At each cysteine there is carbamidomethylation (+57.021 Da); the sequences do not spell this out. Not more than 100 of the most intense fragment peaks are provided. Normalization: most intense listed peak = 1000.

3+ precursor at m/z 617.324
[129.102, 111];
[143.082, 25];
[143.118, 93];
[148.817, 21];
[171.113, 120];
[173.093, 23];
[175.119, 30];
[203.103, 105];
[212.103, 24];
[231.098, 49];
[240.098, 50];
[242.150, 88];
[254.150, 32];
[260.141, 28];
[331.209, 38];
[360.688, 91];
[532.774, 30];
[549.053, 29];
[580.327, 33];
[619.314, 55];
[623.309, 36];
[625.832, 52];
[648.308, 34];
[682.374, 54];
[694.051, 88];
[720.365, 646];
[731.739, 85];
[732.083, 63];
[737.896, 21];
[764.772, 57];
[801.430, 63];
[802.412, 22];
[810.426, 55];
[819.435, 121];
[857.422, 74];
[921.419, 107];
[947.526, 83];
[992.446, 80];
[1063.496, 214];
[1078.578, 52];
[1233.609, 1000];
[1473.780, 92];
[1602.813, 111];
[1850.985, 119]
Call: TEQQLTAMKVPYEVGR
P(correct): 99%
Modifications: none; Chemical formula: C80H132N22O26S; Monoisotopic mass: 1848.9404 Da; Intensity explained: 38%; Bonds covered: 10 of 15; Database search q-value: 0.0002; Order not fixed by the main ion series: T1-E2, T6-A7, Y12-E13, V14-G15
Annotation: 720.365 [y6], 819.435 [y7], 203.103 [a2], 1473.780 [y13-H2O], 360.688 [y6++], 947.526 [y8], 801.430 [y7-H2O], 810.426 [y14++], 682.374 [y12++], 625.832 [y11++], 1078.578 [y9], 231.098 [b2], 331.209 [y3], 623.309 [y5], 175.119 [y1], 260.141 [int(MK)], 173.093 [int(TA)], 802.412 [y7-NH3], 737.896 [y13-NH3++]
Apparently also in the isolation window: AVAAGMNPM[Oxidation]DLK (2+, m/z 617.30): 171.113 [b2], 242.150 [b3], 619.314 [y5], 921.419 [y8], 1063.496 [y10]

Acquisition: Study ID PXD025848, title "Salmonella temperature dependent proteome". The origin of the sample is Salmonella enterica subsp. enterica serovar Typhimurium str. 14028S. Recorded for this sample: strain: 14028s (NCTC 12023); genotype: wild type; material: whole cell lysate; treatment: growth temperature 20 °C; medium: LB medium. The enzyme used for digestion was trypsin. Measured on Q Exactive.